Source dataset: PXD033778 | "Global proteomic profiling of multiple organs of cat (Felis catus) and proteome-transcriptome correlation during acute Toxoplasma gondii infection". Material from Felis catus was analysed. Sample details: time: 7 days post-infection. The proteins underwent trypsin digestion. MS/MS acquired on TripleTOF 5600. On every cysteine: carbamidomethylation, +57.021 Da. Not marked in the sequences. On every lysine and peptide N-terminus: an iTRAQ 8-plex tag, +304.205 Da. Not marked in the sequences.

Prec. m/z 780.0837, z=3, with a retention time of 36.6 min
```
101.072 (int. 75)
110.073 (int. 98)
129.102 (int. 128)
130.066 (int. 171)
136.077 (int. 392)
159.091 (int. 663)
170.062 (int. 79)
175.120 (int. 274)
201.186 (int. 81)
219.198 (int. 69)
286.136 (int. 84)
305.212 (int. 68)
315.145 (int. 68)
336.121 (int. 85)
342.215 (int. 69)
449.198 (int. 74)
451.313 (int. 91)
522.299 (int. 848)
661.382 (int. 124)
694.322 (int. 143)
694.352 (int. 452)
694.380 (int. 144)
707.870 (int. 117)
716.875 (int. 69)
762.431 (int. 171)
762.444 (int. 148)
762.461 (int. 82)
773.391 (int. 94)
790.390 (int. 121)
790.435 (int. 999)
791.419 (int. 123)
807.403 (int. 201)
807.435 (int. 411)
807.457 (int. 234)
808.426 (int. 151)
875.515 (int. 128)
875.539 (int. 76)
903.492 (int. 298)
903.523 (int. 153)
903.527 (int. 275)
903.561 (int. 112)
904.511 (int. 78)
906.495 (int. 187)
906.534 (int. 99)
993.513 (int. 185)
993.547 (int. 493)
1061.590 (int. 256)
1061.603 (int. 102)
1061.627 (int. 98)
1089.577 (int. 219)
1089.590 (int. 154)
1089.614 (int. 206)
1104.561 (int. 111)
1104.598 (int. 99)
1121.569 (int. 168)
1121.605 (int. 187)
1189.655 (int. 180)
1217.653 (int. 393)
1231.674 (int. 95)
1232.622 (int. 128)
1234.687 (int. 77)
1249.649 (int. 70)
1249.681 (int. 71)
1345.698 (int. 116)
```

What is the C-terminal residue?
Residue: arginine (R).

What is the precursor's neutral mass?
Evaluating 3 × (m/z − 1.00728) gives 2337.229 Da.

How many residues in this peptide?
A total of 17 residues.

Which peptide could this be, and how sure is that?
#1 RAEEIWQQSVIGDYLAR (confident)

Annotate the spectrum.
b4: 790.435
y4: 522.299
imm(W): 159.091
y9: 993.547
y6: 694.352
y7: 807.435
b7: 1217.653
imm(Y): 136.077
y1: 175.120
y8: 906.495
y10: 1121.605
a7: 1189.655
b6: 1089.590
b5: 903.523
a4: 762.444
y11-NH3: 1232.622
b3: 661.382
b9-H2O 2+: 707.870
b8: 1345.698
y10-NH3: 1104.561
a6: 1061.603
int. GDY: 336.121
int. IGD: 286.136
y11: 1249.649
b9 2+: 716.875
y3-NH3: 342.215
tag ion: 305.212
int. WQ: 315.145

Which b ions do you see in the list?
b3, b4, b5, b6, b7, b8 and b9.

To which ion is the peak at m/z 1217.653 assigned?
Ion b7 is the peak at m/z 1217.653: the first 7 residues (RAEEIWQ), charge 1+.

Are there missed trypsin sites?
1, namely after R1.